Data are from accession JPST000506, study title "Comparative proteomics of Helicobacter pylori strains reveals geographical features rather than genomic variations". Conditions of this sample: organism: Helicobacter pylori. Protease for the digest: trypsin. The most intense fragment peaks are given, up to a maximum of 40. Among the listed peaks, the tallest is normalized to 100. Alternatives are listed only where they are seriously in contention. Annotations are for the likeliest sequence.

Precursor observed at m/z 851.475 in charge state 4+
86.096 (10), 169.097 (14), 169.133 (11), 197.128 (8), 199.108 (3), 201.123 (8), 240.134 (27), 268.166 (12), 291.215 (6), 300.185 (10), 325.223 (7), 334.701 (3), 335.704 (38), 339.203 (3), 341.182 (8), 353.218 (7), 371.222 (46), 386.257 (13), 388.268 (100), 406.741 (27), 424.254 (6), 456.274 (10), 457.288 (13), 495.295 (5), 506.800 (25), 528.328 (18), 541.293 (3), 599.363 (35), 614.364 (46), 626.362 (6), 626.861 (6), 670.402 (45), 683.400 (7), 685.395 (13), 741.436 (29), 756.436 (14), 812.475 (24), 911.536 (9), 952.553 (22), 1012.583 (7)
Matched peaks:
y1+ +K(itraq4): 291.22
y2+ +P: 388.27
y4+ +PE: 614.36
y5+ +A: 685.40
y6+ +A: 756.44
y8+ +PV: 952.55
b3+ +(itraq4)-AVA: 386.26
b4+ +A: 457.29
b5+ +A: 528.33
b6+ +A: 599.36
b7+ +A: 670.40
b8+ +A: 741.44
b9+ +A: 812.48
b10+ +V: 911.54
b11+ +T: 1012.58
internal PA: 169.10
internal PV-CO: 169.13
internal PV: 197.13
internal TP: 199.11
internal VT: 201.12
internal PAA: 240.13
internal PVA: 268.17
internal PVAA: 339.20
internal TPAA: 341.18
internal PAAI: 353.22
internal PAAIA: 424.25
internal PAAIAA: 495.30
immonium L/I: 86.10
Potential peptides:
  (itraq4)-AVAAAAAAAVTPAAIAAATTTLAQEEPVAAPEPK(itraq4), highly likely, 90%
Mods: an iTRAQ 4-plex tag on the N-terminus and an iTRAQ 4-plex tag on K34 | Elemental formula: C145[13C]6H252N38[15N]2O48 | Calculated monoisotopic mass: 3401.8650 Da | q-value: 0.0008 | Measured neutral mass: 3401.871 Da | Stretches of unproven order: A1-A3, P12-E26, P27-V28, P31-E32